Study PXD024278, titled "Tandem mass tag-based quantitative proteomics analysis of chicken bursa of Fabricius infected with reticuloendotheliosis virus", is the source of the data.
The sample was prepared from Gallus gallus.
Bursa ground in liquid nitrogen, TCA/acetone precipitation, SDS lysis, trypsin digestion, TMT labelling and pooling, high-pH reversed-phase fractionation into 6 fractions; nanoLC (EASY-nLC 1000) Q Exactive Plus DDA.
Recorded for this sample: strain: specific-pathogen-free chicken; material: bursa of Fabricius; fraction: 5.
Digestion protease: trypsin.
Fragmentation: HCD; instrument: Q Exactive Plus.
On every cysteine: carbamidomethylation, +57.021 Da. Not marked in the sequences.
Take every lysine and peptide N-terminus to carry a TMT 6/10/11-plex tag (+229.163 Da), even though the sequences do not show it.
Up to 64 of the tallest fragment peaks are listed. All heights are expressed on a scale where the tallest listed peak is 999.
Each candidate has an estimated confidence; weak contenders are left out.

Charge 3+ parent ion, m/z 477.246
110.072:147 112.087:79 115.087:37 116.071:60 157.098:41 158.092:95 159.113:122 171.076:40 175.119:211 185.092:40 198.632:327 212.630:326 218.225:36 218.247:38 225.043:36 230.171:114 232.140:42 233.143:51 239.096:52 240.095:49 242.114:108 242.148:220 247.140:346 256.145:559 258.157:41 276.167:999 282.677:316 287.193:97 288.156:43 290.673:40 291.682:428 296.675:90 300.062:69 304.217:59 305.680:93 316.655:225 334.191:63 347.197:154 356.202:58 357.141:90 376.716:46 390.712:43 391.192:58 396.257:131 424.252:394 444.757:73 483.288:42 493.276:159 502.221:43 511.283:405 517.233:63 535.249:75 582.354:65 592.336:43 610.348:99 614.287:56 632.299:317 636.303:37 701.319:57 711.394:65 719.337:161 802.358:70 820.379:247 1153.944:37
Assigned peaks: 110.072 is immonium H, 112.087 is immonium R-NH3, 158.092 is y1-NH3, 175.119 is y1, 212.630 is b2++, 230.171 is tag ion, 242.114 is int P[+15.9949]Q, 247.140 is b3-H2O++, 256.145 is b3++, 258.157 is y2-H2O, 276.167 is y2, 287.193 is b1, 288.156 is int SVT, 296.675 is b4-H2O++, 305.680 is b4++, 316.655 is y5++, 347.197 is b5-H2O++, 356.202 is b5++, 357.141 is int P[+15.9949]QD, 390.712 is b6-H2O++, 391.192 is y3, 396.257 is a2, 424.252 is b2, 483.288 is a3, 493.276 is b3-H2O, 502.221 is y4-NH3, 511.283 is b3, 582.354 is a4, 592.336 is b4-H2O, 610.348 is b4, 614.287 is y5-H2O, 632.299 is y5, 701.319 is y6-H2O, 711.394 is b5, 719.337 is y6, 802.358 is y7-H2O, 820.379 is y7
Call: GHSVTSP[+15.9949]QDTR
ID confidence: more likely than not, 65%